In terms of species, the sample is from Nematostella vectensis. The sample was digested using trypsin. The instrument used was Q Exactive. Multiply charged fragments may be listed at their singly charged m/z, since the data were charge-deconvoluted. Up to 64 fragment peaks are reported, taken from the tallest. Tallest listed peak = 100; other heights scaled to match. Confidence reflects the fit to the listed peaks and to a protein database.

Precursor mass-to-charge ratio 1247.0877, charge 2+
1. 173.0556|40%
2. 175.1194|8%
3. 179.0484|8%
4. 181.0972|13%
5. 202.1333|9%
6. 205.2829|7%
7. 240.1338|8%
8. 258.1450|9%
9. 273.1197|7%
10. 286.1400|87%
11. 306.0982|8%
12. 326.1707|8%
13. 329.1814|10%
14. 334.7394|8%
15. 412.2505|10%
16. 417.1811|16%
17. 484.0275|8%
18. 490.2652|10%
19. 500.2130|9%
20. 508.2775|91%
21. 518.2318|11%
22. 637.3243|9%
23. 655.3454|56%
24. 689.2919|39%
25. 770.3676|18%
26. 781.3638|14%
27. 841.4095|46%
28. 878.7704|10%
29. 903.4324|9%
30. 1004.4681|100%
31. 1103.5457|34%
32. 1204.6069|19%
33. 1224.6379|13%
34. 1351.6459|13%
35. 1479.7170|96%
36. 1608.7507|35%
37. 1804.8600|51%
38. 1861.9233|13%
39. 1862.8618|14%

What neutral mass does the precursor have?
Using (m/z − 1.00728) × 2, the mass is 2492.161 Da.

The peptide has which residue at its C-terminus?
Lysine (K)

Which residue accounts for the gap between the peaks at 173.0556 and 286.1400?
It works out to 113.0844, which fits leucine or isoleucine (L/I) (residue mass 113.0841).

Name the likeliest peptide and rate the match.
{"[Carbamyl]-EIMTNGPVEGAFTVYADFPTYK": 0.90}

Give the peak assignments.
b(1) (173.0556), a(2) (258.1450), int(TNG) (273.1197), b(2) (286.1400), int(PVE) (326.1707), b(3) (417.1811), y(4)-H2O (490.2652), b(4)-H2O (500.2130), y(4) (508.2775), b(4) (518.2318), y(5)-H2O (637.3243), y(5) (655.3454), b(6) (689.2919), y(6) (770.3676), y(7) (841.4095), y(8) (1004.4681), y(9) (1103.5457), y(10) (1204.6069), y(11) (1351.6459), y(13) (1479.7170), y(14) (1608.7507), y(16) (1804.8600), y(17) (1861.9233)

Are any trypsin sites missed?
No missed cleavages.